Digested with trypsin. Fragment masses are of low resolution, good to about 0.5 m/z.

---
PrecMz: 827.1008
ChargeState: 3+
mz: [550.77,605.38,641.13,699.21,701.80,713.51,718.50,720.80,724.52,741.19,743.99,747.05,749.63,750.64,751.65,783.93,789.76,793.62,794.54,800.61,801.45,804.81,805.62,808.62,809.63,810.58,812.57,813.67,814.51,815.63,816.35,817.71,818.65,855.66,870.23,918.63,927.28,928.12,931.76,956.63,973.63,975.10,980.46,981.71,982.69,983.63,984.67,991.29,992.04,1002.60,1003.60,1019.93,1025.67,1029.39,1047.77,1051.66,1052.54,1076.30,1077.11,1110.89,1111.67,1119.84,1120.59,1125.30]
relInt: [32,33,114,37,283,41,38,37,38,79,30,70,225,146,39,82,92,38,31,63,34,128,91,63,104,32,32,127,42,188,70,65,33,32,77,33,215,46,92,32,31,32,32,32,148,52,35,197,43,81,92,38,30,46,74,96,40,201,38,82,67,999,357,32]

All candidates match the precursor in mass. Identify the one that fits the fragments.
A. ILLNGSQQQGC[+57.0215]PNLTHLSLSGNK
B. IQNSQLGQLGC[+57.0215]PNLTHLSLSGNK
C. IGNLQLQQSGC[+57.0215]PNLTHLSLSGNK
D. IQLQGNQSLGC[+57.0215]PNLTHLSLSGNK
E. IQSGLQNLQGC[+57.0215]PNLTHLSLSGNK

IQSGLQNLQGC[+57.0215]PNLTHLSLSGNK, choice E.

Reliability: high
Annotated peaks: 1119.84 is y(21)++ | 749.63 is y(14)++ | 927.28 is y(17)++ | 1076.30 is y(20)++ | 991.29 is y(18)++ | 982.69 is b(9) or y(18)-NH3++ | 813.67 is y(15)++ | 641.13 is y(12)++ | 1051.66 is y(10)-H2O | 789.76 is y(22)+++ | 718.50 is y(7) | 605.38 is y(6) | 956.63 is y(9)